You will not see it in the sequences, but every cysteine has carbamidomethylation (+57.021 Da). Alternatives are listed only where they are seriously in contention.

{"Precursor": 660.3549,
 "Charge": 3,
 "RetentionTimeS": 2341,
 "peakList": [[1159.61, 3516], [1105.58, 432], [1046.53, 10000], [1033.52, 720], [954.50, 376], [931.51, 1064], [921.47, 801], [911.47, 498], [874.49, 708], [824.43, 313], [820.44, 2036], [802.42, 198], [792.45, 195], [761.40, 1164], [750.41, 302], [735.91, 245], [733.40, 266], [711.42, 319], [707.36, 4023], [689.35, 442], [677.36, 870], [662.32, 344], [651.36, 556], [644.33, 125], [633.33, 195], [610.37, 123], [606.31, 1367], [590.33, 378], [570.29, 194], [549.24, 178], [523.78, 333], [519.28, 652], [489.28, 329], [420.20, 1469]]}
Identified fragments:
1046.53: b10+
707.36: y7+
1159.61: b11+
820.44: y8+
420.20: y4+
606.31: y6+
761.40: b7+
931.51: b9+
874.49: b8+
519.28: y5+
689.35: y7-H2O+
1105.58: y11+
662.32: b6+
523.78: b10++
733.40: a7+
802.42: y8-H2O+
549.24: b5+
644.33: b6-H2O+
Possible peptides:
* DGYGRLVLGDIITSVN[Deamidated]GTK (prob. 95%)
Modifications: deamidation on N16 | Error: +2.9 ppm | Share of listed intensity explained: 82% | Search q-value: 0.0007 | Protein match: Protease Do-like 1, chloroplastic (DEGP1, O22609) | Position in protein: 377-395 | Organism: Arabidopsis thaliana | Observed mass: 1978.043 Da

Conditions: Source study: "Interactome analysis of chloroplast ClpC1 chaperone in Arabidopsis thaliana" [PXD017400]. Species sampled: Arabidopsis thaliana. Recorded for this sample: material: rosette leaf, StrepTactin affinity eluate. Peptides were produced with trypsin as the protease. Acquisition was done on Q Exactive.